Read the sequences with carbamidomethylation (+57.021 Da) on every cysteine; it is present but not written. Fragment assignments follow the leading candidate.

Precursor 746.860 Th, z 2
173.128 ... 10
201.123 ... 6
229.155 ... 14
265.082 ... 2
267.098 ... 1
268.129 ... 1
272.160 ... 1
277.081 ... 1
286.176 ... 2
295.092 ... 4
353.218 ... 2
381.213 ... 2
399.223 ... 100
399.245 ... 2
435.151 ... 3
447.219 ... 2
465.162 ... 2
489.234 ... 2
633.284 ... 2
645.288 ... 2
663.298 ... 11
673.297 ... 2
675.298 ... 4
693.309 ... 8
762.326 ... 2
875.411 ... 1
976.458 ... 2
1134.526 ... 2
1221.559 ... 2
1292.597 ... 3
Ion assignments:
y4 447.219
y6 +GE 633.284
y7 +E 762.326
y8 +I 875.411
y9 +T 976.458
y11 +GT 1134.526
y12 +S 1221.559
y13 +A 1292.597
b2 +TV 201.123
b3 +A 272.160
a2 173.128
Best hit: TVASGTTIEGEGENK
Match probability: 99%
Runners-up: n/a
Intensity explained: 17% | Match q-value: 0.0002 | Protein: RNA-binding protein LARP/SRO9 and related La domain proteins (A0A0F7SI11) | Taxon: Phaffia rhodozyma | Neutral mass: 1491.705 Da

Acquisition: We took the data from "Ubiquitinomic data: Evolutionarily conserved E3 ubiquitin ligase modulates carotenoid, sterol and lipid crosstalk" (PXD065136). Source organism: Phaffia rhodozyma. Sample details: strain: CBS 6938; material: cells; time: 12 h culture; extract: K-ε-GG ubiquitin remnant peptide enrichment. Protein digestion was performed with trypsin. Instrument = Q Exactive HF-X; fragmentation = HCD.